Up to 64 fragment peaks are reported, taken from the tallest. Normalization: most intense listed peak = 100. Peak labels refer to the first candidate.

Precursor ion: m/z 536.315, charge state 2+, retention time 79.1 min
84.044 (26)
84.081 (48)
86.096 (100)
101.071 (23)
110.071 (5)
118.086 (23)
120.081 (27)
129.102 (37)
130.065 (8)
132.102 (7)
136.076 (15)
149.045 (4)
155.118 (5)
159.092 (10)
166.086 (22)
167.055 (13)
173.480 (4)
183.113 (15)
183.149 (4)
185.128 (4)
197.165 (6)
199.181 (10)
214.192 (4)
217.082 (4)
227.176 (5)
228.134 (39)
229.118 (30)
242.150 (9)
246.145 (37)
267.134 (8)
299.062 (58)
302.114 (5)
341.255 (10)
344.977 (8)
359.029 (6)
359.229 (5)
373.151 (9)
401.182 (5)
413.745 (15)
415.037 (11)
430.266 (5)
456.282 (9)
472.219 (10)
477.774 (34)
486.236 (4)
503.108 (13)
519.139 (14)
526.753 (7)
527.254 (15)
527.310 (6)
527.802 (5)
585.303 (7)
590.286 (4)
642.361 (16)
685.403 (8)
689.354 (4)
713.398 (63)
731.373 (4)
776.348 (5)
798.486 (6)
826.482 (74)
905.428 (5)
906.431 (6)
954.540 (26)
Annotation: 118.09 y1, 246.15 y2, 359.23 y3, 430.27 y4, 731.37 y6, 341.26 b3, 456.28 b4, 642.36 b5, 713.40 b6, 826.48 b7, 413.75 b7 2+, 954.54 b8, 477.77 b8 2+, 228.13 y2-H2O, 229.12 y2-NH3, 214.19 a2, 685.40 a6, 798.49 a7, 527.31 p-H2O 2+, 527.80 p-NH3 2+, 185.13 int(AI), 242.15 int(IQ), 302.11 int(DW), 373.15 int(DWA), 401.18 int(VDW), 472.22 int(VDWA), 486.24 int(DWAI), 84.04 imm(Q-NH3), 84.08 imm(K-NH3), 86.10 imm(L/I), 101.07 imm(Q), 159.09 imm(W)
Possible peptides:
  KIVDWAIQV (prob. 99%)
Modifications: none
Chemical formula: C51H82N12O13
Calculated mass: 1070.6124 Da
Share of listed intensity explained: 65%
Bond coverage: 6 of 8
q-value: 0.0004
Protein match: Acyl-CoA dehydrogenase family member 11 (ACAD11, Q709F0)
Stretches of unproven order: K1-V3

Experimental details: The sample was prepared from Homo sapiens. Sample conditions: run type: fraction series; strain: SK-N-MC expressing HLA-A*02:01; material: cells; health: Ewing sarcoma; treatment: interferon gamma; dose: 100 IU/mL; time: 24 h; extract: HLA class I peptides (bb7.2 immunoprecipitation); fraction: 7. Note that the peptides were measured with no protease digestion. Peptides were fragmented with HCD and the spectra were recorded on Orbitrap Fusion.